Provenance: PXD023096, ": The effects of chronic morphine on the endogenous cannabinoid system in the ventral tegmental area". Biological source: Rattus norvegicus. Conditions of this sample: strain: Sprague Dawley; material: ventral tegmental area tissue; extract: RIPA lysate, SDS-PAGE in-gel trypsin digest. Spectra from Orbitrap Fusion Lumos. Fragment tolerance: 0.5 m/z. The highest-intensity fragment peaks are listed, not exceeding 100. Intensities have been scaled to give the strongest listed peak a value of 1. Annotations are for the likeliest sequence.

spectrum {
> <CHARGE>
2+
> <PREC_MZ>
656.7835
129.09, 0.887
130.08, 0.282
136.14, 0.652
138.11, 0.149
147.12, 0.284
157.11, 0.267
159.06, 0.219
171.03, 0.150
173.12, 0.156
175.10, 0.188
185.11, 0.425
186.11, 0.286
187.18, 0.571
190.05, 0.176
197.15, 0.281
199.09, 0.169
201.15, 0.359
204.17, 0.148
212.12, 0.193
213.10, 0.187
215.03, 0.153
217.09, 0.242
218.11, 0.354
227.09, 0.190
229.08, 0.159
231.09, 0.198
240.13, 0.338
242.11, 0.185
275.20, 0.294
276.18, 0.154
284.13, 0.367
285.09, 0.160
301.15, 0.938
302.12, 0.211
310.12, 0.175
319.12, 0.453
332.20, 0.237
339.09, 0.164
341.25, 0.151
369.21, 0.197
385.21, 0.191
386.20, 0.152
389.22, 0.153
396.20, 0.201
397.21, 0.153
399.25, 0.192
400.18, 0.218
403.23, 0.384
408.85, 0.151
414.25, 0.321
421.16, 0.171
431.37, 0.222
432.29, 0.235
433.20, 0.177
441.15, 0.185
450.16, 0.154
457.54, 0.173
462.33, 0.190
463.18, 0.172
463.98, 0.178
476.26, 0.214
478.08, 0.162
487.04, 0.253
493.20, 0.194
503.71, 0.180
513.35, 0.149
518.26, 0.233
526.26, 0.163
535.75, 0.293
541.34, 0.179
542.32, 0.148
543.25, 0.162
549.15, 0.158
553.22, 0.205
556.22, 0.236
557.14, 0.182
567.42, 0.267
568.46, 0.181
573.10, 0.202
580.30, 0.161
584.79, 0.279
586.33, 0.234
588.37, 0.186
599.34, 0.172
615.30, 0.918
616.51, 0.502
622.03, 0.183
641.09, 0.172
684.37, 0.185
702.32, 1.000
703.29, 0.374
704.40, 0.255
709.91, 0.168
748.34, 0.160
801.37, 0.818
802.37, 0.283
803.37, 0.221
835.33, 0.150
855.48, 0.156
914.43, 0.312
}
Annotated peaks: y(1) = 147.12, y(2) = 218.11, y(3) = 275.20, y(4) = 332.20, y(5) = 403.23, y(6) = 518.26, y(7) = 615.30, y(8) = 702.32, y(9) = 801.37, y(10) = 914.43, y(1)-H2O = 129.09, y(5)-H2O = 385.21, y(8)-H2O = 684.37, b(3)-H3PO4 = 301.15, b(4)-H3PO4 = 414.25, a(2) = 190.05, y(8) 13C = 703.29, y(9) 13C = 802.37
Assignment: NCT[Phospho]IVSPDAGGAK (confidence 45%); alternatively NCT[Phospho]IVSPDAGAGK (confidence 30%); alternatively NCTIVS[Phospho]PDAGGAK (confidence 15%)
Measured neutral mass: 1311.552 Da